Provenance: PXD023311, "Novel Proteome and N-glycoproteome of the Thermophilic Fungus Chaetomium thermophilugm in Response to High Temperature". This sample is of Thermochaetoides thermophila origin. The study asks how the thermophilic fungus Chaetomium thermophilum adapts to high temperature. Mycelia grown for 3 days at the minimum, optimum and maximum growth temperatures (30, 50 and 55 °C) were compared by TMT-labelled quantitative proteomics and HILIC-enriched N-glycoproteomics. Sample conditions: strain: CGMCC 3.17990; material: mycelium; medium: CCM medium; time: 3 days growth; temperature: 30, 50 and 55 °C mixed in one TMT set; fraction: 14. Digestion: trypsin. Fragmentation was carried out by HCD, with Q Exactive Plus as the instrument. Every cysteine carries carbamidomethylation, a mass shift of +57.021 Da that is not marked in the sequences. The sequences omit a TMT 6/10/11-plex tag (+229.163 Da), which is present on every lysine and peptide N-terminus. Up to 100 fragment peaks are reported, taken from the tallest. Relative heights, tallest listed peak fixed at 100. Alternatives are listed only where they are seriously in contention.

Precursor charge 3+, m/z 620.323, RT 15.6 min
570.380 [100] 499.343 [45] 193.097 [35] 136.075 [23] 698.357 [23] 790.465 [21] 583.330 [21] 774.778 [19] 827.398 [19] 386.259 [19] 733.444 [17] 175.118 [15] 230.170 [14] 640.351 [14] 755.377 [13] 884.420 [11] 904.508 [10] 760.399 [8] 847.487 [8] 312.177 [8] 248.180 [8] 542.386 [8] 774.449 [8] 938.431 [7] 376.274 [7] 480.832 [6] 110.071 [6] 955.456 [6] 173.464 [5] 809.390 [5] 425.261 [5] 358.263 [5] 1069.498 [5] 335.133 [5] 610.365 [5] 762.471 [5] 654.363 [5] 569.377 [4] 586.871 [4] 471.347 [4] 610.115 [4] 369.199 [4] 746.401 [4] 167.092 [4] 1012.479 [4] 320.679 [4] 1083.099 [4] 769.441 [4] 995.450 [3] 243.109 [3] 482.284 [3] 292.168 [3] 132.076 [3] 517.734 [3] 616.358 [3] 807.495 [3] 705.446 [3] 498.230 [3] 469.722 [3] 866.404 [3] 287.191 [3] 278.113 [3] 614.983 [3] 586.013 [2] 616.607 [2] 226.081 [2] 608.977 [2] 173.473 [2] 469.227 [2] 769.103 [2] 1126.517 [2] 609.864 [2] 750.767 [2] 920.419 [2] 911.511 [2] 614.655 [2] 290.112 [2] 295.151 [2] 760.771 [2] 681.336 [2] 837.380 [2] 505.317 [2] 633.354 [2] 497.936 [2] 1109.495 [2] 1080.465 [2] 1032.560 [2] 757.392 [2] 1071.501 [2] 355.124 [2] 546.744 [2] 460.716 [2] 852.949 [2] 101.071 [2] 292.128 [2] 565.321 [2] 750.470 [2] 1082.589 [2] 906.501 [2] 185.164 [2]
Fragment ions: none
Suggested sequence: no reliable match